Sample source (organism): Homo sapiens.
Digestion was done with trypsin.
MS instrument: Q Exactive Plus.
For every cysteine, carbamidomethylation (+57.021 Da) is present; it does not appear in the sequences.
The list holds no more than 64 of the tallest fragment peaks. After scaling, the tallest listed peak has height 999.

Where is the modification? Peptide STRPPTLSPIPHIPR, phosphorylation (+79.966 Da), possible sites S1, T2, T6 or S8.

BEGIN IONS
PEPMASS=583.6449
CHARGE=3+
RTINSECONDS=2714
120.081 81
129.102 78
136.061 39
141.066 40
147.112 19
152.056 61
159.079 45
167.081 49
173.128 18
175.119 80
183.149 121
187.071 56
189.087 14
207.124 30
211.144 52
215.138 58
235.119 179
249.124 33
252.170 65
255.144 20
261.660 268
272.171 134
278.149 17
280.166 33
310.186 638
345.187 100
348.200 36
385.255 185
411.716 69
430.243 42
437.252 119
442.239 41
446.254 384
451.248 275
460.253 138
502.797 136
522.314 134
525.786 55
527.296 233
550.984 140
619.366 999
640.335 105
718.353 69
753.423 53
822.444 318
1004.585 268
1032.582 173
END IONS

The modification is assigned to S8: STRPPTLS[+79.9663]PIPHIPR. S8 fits b6+ at 640.335 and b7+ at 753.423; the alternative, T6, fails to. A modification at S8 accounts for b3+ at 345.187, b6+ at 640.335 and b7+ at 753.423, whereas one at T2 does not. Fits S8, not S1: b3+ at 345.187, b6+ at 640.335 and b7+ at 753.423.

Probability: 0.99
Identified fragments:
175.119: y1+
183.149: internal PI-CO
189.087: b2+
207.124: internal PH-CO
211.144: internal PI
215.138: internal TL
235.119: internal PH
255.144: y2-NH3+
261.660: y4++
272.171: y2+
310.186: y5++
345.187: b3+
348.200: internal IPH
385.255: y3+
442.239: b4+
460.253: b9-H3PO4++
522.314: y4+
550.984: prec-H3PO4+++
619.366: y5+
640.335: b6+
753.423: b7+
822.444: b8-H3PO4+
1032.582: b10-H3PO4+